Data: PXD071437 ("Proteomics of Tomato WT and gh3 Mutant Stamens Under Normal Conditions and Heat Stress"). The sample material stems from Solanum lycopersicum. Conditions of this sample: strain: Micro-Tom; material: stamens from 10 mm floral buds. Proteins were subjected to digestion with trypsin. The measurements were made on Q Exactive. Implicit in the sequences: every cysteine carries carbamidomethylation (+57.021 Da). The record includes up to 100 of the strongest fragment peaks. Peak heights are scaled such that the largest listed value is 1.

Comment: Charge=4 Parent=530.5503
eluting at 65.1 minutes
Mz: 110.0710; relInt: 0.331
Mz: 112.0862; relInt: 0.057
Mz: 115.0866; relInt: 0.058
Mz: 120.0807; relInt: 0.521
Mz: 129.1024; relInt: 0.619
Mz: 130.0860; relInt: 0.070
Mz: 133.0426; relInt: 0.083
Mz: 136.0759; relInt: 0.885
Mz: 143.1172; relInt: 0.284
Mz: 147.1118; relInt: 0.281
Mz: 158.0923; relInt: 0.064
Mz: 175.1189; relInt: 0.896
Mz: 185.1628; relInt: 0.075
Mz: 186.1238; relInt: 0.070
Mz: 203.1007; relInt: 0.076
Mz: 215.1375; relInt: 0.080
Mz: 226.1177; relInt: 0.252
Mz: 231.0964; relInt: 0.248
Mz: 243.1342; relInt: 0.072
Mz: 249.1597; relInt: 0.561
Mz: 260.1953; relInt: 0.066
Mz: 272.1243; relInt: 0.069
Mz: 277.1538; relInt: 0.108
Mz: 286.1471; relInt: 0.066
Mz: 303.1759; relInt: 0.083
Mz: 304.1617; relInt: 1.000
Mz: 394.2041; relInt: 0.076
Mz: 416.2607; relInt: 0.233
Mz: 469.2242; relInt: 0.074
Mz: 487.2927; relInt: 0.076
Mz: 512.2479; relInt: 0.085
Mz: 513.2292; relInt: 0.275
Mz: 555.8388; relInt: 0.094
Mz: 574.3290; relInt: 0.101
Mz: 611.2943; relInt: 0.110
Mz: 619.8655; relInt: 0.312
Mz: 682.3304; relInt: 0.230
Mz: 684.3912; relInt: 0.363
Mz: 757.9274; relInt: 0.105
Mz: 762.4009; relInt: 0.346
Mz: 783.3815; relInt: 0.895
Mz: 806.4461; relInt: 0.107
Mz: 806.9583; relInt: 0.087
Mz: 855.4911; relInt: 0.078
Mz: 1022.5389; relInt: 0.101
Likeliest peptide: GKPQPPFEQVRPALSALQR
Estimated confidence: firm, 99%
PTMs: none; Molecular formula: C95H155N29O26; Matched intensity: 31%; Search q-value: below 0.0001; Protein match: Importin subunit alpha (LOC101257502, A0A3Q7EFC3); Position in protein: 234-252; Species: Solanum lycopersicum; Neutral mass: 2118.172 Da
Fragment ions: y1 at 175.1189; y2 at 303.1759; y3 at 416.2607; y4 at 487.2927; y5 at 574.3290; y8 at 855.4911; y10 2+ at 555.8388; y11 2+ at 619.8655; y12 2+ at 684.3912; y13 2+ at 757.9274; y14 2+ at 806.4461; b2 at 186.1238; y1-NH3 at 158.0923; y2-NH3 at 286.1471; b4-NH3 at 394.2041; immonium R-NH3 at 112.0862; immonium F at 120.0807